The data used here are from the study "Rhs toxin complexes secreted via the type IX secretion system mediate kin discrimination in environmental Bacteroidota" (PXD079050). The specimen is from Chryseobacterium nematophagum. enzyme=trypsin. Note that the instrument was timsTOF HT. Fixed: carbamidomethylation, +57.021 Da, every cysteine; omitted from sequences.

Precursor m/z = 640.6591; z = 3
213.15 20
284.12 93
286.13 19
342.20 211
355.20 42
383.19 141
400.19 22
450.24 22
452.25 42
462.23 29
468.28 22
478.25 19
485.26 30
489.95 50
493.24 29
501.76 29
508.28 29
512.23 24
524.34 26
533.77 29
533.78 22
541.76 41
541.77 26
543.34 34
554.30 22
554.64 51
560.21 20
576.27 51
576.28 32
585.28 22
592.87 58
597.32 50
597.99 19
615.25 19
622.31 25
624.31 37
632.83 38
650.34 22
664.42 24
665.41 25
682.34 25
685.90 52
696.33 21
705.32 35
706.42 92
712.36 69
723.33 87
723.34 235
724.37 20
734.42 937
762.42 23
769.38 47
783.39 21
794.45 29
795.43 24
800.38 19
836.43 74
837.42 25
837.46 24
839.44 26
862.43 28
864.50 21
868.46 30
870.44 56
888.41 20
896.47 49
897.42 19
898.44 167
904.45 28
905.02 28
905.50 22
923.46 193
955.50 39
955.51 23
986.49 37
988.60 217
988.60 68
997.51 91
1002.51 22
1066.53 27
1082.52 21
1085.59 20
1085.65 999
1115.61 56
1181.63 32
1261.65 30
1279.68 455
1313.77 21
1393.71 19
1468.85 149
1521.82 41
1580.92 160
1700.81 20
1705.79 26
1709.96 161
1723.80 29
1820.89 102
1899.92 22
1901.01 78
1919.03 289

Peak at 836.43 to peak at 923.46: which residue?
Delta = 87.03; match: serine (S) (residue mass 87.03).

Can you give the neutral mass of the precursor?
A neutral mass of 1918.955 Da follows from (m/z − 1.00728) × 3.

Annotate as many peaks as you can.
462.23 -> y4, 533.77 -> b9-H2O²⁺, 576.27 -> y5, 712.36 -> b6, 723.34 -> y6, 836.43 -> y7, 862.43 -> y14²⁺, 870.44 -> a7, 898.44 -> b7, 923.46 -> y8, 997.51 -> b8, 1066.53 -> b9-H2O, 1820.89 -> y15

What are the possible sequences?
VPTRQ(+0.98)EWVSIFNNSNK - 95%

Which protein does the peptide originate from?
Fibrobacter succinogenes major paralogous domain-containing protein (D1632_06880, A0A3M7LBJ6), residues 523 to 538; number of other genes with the same peptide: 2.

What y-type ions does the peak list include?
y4, y5, y6, y7, y8, y14 and y15.

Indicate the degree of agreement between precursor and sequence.
Calculated m/z 640.6585 implies an error of +0.9 ppm.

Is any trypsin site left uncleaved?
Yes; the enzyme missed 1, after R4.